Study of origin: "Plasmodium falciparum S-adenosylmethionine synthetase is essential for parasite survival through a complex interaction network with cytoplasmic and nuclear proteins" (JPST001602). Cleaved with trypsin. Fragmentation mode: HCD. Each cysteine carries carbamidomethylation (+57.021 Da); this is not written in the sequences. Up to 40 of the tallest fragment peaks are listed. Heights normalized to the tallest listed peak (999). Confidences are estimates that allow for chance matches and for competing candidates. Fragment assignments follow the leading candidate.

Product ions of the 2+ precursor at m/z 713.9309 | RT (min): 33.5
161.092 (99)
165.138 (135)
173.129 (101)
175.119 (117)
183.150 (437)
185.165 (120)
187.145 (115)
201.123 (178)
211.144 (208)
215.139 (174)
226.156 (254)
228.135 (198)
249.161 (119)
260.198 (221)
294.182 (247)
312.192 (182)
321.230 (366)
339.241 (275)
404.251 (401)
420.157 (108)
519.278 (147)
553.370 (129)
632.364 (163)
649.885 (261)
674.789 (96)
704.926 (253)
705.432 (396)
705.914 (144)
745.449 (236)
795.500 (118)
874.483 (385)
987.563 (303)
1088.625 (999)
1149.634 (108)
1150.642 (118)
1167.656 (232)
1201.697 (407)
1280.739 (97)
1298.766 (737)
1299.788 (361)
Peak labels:
260.198	y2 +IK
404.251	y4 +GS
519.278	y5 +D
632.364	y6 +L
745.449	y7 +L
874.483	y8 +E
987.563	y9 +I
1088.625	y10 +T
1201.697	y11 +I
1298.766	y12 +P
649.885	y12^2
226.156	b2 +KP
339.241	b3 +I
553.370	b5 +TI
795.500	b7 +EL
1167.656	b11
1280.739	b12 +I
321.230	b3-H2O
1150.642	b11-NH3
704.926	precursor-H2O^2
173.129	int. SI-CO
183.150	int. PI-CO
187.145	int. IT-CO
201.123	int. SI
211.144	int. PI
215.139	int. IT
294.182	int. PIT-H2O
312.192	int. PIT
705.432	precursor-H2O^2 M+1
Ranked matches:
#1 KPITIELLDGSIK, probability 99%
Mods: none
Chemical formula: C65H115N15O20
Calculated mass: 1425.8443 Da
Precursor mass error: +2.1 ppm
Matched intensity: 84%
Cleavages seen: 11 of 12
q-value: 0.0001
Residues the ladder does not order: G10-S11